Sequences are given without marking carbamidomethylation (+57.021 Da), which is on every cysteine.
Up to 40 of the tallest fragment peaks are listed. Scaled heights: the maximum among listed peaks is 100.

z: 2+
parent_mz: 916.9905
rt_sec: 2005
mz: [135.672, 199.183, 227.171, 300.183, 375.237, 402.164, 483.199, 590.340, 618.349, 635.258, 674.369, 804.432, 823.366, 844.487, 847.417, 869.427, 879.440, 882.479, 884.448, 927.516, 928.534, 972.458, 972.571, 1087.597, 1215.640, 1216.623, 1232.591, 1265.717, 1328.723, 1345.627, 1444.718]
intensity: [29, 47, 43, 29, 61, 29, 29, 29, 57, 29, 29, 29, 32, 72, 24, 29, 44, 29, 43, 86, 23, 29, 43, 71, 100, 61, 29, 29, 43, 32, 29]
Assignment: LIYDLQDQGGELLSLR [0.90]
PTMs: none | Precursor mass error: -0.8 ppm | Share of listed intensity explained: 37% | Cleavages seen: 6 of 15 | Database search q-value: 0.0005 | Organism: Opisthorchis viverrini
Peaks accounted for: 199.183 a2; 227.171 b2; 375.237 y3; 618.349 b5; 844.487 y8; 972.458 b8-NH3; 1215.640 y11; 1232.591 b11; 1328.723 y12

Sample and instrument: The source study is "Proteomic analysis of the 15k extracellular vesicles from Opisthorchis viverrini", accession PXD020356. Sample species: Opisthorchis viverrini. enzyme=trypsin. Mass spectrometer used: TripleTOF 6600.